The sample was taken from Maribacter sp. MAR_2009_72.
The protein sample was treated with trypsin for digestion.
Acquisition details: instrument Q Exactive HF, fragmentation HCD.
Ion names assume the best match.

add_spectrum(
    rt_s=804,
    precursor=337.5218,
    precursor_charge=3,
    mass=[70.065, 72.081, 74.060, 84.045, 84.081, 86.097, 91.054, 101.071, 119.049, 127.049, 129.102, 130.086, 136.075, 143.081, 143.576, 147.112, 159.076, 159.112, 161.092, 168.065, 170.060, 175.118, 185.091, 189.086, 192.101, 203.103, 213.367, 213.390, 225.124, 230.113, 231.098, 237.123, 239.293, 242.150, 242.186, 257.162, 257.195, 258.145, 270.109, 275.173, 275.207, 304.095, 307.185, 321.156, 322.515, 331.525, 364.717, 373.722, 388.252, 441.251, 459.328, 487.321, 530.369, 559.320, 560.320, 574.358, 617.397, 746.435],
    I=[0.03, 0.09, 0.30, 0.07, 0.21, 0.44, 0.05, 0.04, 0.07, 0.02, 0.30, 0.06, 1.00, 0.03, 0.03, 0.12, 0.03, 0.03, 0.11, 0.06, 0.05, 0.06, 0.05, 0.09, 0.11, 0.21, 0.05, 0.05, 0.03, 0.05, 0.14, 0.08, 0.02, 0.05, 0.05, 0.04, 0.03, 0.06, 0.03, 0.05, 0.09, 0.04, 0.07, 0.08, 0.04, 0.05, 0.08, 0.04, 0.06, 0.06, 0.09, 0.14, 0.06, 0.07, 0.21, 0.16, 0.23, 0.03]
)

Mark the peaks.
y1 147.112; y1(2+) 74.060; y2 275.207; y4 459.328; y5 530.369; y6 617.397; y7 746.435; y7(2+) 373.722; y1-H2O 129.102; y1-NH3 130.086; y2-H2O 257.195; y7-H2O(2+) 364.717; a2 237.123; int. AA 143.081; int. SA 159.076; int. TE-CO 203.103; int. SAA 230.113; int. TE 231.098; int. LK 242.186; imm E-H2O 84.045; imm K-NH3 84.081; imm L/I 86.097; imm Y 136.075

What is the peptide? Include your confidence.
1. YTESAALKK (confident, 99%)

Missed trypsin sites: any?
Missed cleavages: 1; C-terminal to K8.